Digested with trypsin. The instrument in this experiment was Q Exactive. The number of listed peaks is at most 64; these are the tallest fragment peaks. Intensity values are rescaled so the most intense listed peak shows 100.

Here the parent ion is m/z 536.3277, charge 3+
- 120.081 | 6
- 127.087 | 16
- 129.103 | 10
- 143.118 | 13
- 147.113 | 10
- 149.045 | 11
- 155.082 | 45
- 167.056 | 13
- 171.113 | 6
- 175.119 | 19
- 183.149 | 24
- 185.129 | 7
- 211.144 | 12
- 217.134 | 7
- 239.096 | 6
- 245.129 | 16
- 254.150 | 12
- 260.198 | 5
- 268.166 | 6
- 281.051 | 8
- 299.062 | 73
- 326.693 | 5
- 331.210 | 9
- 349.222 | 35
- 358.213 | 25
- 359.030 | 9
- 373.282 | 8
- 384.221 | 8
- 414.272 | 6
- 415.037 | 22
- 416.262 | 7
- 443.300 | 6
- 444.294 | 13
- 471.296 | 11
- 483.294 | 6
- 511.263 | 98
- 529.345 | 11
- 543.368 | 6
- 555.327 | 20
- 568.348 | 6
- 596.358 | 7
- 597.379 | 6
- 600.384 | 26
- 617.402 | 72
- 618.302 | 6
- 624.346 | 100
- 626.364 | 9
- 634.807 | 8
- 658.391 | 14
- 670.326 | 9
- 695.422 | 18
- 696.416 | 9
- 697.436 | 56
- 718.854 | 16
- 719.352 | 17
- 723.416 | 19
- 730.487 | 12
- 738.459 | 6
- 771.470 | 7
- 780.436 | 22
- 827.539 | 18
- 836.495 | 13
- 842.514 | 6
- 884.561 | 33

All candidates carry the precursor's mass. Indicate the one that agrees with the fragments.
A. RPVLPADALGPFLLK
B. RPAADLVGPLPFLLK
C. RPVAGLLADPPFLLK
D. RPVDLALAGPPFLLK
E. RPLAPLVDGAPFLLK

Which one? B, RPAADLVGPLPFLLK. A count of matched b and y ions gives 4 for A, 12 for B, 4 for C, 8 for D and 4 for E.

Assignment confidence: 99%
Matched peaks:
120.081,Imm-F
129.103,y1-H2O
147.113,y1
254.150,internal-VGP
260.198,y2
268.166,internal-GPL
358.213,internal-LPF
373.282,y3
414.272,y7^2
471.296,internal-LPFL
511.263,b5
568.348,internal-PLPFL
617.402,y5
624.346,b6
695.422,a7
723.416,b7
730.487,y6
780.436,b8
827.539,y7
884.561,y8